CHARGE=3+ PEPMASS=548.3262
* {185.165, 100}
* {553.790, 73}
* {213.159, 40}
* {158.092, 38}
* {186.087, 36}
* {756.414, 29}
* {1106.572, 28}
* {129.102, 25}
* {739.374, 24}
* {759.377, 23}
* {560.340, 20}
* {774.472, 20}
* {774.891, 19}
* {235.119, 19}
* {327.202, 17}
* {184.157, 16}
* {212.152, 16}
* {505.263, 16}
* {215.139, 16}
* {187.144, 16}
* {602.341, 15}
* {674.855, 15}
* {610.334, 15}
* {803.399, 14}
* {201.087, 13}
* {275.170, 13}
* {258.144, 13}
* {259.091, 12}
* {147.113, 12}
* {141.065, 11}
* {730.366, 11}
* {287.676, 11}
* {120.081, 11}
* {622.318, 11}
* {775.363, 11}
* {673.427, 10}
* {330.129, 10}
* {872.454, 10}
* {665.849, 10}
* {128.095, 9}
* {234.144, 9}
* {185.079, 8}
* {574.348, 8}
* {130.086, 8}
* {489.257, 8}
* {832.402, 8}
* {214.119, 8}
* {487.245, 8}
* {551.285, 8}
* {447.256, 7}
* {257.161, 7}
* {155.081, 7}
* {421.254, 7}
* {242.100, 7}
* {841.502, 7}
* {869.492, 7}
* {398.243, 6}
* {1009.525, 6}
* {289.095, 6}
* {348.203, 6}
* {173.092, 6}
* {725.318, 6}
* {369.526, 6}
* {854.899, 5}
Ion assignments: 147.113 (y(1) +K); 234.144 (y(2) +S); 447.256 (y(4) +NV); 560.340 (y(5) +L); 673.427 (y(6) +L); 774.472 (y(7) +T); 489.257 (b(4)); 602.341 (b(5) +I); 756.414 (b(7) +PG); 869.492 (b(8) +I); 129.102 (y(1)-H2O); 130.086 (y(1)-NH3); 574.348 (a(5)); 841.502 (a(8)); 120.081 (imm F)
Match: AFRNIPGITLLNVSK
Estimated confidence: firm, 99%
Not ruled out: -
Formula: C75H127N21O20 | Monoisotopic mass: 1641.9566 Da | Share of listed intensity explained: 20% | Bond coverage: 9 of 14 | Source protein: Large ribosomal subunit protein uL4 (RPL4, P36578) | Protein positions: 220-234 | Taxon: Homo sapiens | Measured neutral mass: 1641.957 Da | Stretches of unproven order: A1-N4, P6-G7, N12-V13

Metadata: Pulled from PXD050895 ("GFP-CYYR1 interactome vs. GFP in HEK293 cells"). Sample: Homo sapiens. Conditions of this sample: strain: HEK293; material: cell lysate; extract: GFP-Trap affinity pull-down. The protease here was trypsin. Measured on Q Exactive HF-X (HCD).